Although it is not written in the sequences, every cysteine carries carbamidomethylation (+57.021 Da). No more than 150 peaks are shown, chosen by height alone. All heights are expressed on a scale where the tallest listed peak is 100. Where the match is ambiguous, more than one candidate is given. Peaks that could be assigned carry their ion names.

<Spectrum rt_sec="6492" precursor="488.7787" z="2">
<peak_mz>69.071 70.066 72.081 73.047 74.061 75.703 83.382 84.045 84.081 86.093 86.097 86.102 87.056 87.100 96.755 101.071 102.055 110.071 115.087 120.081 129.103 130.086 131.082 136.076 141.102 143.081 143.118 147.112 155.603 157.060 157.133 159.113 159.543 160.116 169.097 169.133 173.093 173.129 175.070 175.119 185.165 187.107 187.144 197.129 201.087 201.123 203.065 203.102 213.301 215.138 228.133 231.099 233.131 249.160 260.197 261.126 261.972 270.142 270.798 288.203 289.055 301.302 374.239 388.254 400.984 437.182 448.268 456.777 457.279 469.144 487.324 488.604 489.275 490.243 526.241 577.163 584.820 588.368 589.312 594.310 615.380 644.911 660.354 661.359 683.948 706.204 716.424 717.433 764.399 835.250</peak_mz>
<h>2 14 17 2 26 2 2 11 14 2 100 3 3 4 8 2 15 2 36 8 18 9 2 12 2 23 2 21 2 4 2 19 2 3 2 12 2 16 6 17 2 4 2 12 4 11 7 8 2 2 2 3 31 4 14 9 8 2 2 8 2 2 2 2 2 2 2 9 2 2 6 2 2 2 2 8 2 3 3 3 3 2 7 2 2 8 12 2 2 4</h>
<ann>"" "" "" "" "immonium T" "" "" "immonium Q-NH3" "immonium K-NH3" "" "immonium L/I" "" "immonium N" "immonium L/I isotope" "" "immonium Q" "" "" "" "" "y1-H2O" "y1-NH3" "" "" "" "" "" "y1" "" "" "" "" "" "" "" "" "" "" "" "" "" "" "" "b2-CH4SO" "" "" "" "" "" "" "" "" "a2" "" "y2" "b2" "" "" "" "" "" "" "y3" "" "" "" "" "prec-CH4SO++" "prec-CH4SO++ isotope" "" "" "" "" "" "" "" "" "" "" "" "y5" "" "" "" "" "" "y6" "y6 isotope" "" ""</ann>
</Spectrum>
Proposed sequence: M[Oxidation]LTQLNIK, probability 0.98
Modifications: oxidation on M1
Protein: Tr-type G domain-containing protein (TRIADDRAFT_37398, B3RSP1)
Residues: 285-292
Precursor neutral mass: 975.543 Da
Residues whose order the peaks leave open: M1-L2, Q4-L5

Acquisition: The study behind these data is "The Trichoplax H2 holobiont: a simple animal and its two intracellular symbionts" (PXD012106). Sample species: Trichoplax sp. H2. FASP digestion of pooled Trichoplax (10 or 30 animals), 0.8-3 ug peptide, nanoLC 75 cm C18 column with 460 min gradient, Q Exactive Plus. Experimental condition: material: whole animals. Cleaved with trypsin. Precursors were fragmented using HCD.